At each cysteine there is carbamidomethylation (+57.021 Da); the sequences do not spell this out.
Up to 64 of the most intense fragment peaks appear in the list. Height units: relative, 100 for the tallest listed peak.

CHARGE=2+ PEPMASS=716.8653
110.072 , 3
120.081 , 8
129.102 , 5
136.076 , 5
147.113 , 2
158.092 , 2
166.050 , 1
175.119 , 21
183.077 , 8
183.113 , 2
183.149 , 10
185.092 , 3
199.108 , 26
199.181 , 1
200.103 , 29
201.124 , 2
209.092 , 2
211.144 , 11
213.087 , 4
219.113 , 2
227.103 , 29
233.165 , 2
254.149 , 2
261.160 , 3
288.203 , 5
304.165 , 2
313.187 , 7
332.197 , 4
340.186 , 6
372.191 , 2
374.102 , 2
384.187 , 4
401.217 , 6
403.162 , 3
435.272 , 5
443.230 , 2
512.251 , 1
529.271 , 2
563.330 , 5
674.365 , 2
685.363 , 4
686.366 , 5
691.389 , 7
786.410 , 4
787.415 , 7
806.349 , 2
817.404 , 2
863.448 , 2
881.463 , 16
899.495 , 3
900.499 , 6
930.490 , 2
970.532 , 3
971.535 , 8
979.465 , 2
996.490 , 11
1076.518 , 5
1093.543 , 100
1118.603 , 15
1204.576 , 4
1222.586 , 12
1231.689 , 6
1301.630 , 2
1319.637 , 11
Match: IPEPDW[Trp->Kynurenin]QQFIR, 90%
Calculated mass: 1431.7147 Da
Mass error: +1.0 ppm
Matched intensity: 66%
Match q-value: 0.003
Stretches of unproven order: none
Fragment annotation:
y1+ +R 175.119
y2+ +I 288.203
y3+ +F 435.272
y4+ +Q 563.330
y5+ +Q 691.389
y6+ +W[Trp->Kynurenin] 881.463
y7+ +D 996.490
y8+ +P 1093.543
y9+ +E 1222.586
y10+ +P 1319.637
b2+ +IP 211.144
b3+ +E 340.186
y1-NH3+ 158.092
y5-NH3+ 674.365
y7-NH3+ 979.465
y8-NH3+ 1076.518
y9-H2O+ 1204.576
y10-H2O+ 1301.630
a2+ 183.149
int. PD-CO 185.092
int. PE-CO 199.108
int. PE-H2O 209.092
int. PD 213.087
int. PE 227.103
int. FI-CO 233.165
int. FI 261.160
int. PDW[Trp->Kynurenin] 403.162
int. PDW[Trp->Kynurenin]QQF 806.349
immonium F 120.081

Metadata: Species in the dataset: Spodoptera frugiperda and Trichoplusia ni. Experimental condition: strain: Sf21; material: cells; extract: tryptic peptides, high pH reversed-phase prefractionated; method: MaxQuant Andromeda peak list, HCD FTMS. The protease here was trypsin. Charge deconvolution was applied to those fragments whose charge was readable.